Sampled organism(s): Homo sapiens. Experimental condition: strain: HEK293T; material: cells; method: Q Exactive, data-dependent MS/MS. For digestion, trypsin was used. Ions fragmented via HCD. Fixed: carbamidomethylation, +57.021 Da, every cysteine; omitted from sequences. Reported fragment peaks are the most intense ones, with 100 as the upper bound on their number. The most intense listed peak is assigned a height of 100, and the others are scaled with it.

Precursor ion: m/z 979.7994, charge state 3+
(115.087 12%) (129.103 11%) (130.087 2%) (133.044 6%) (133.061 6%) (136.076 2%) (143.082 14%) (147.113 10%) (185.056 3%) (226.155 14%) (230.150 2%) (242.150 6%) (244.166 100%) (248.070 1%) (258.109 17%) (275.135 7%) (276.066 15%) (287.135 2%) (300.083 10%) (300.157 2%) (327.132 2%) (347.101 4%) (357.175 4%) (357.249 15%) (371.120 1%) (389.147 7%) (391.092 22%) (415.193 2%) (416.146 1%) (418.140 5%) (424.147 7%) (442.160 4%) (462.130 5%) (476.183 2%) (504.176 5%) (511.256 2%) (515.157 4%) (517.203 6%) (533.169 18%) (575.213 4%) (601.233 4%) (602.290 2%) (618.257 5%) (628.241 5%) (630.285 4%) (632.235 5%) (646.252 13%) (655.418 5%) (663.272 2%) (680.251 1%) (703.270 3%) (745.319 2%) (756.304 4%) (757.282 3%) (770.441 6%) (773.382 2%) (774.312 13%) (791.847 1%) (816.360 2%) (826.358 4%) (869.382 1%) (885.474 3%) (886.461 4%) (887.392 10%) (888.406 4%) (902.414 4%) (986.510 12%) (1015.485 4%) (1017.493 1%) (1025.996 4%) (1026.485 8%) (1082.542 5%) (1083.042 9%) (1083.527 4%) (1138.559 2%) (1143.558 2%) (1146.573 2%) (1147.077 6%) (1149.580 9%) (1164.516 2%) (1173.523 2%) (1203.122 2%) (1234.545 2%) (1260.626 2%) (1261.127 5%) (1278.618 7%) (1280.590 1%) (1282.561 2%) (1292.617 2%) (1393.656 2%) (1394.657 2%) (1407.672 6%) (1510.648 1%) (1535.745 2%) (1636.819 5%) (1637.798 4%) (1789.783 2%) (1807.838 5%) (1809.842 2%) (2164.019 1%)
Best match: AADCDLQITNAQTKEEYTDDNALIPK (firm)
Modified residues: only the fixed ones
Calculated mass: 2936.3709 Da
Mass error: +1.8 ppm
Measured neutral mass: 2936.376 Da
Residues the ladder does not order: T9-A11, N21-A22
Matched peaks:
- 115.087: a2
- 129.103: y1-H2O
- 130.087: y1-NH3
- 133.044: Imm-C(cam)
- 136.076: Imm-Y
- 143.082: b2
- 147.113: y1
- 226.155: y2-H2O
- 230.150: TK internal
- 242.150: LQ internal
- 244.166: y2
- 248.070: DC-CO internal
- 258.109: b3
- 276.066: DC internal
- 287.135: TNA internal
- 347.101: ADC internal
- 357.175: DLQ internal
- 357.249: y3
- 389.147: CDL internal
- 391.092: DCD internal
- 415.193: TNAQ internal
- 418.140: b4
- 462.130: ADCD internal
- 504.176: DCDL internal
- 515.157: b5-H2O
- 533.169: b5
- 618.257: a6
- 628.241: b6-H2O
- 646.252: b6
- 655.418: y6
- 756.304: b7-H2O
- 757.282: b7-NH3
- 770.441: y7
- 774.312: b7
- 869.382: b8-H2O
- 885.474: y8
- 887.392: b8
- 986.510: y9
- 1017.493: y18-NH3(2+)
- 1025.996: y18(2+)
- 1082.542: y19(2+)
- 1083.042: y19(2+) isotope
- 1146.573: y20(2+)
- 1147.077: y20(2+) isotope
- 1149.580: y10
- 1173.523: b11
- 1203.122: y21(2+)
- 1234.545: b22(2+)
- 1260.626: y22(2+)
- 1261.127: y22(2+) isotope
- 1278.618: y11
- 1282.561: b23-NH3(2+)
- 1407.672: y12
- 1535.745: y13
- 1636.819: y14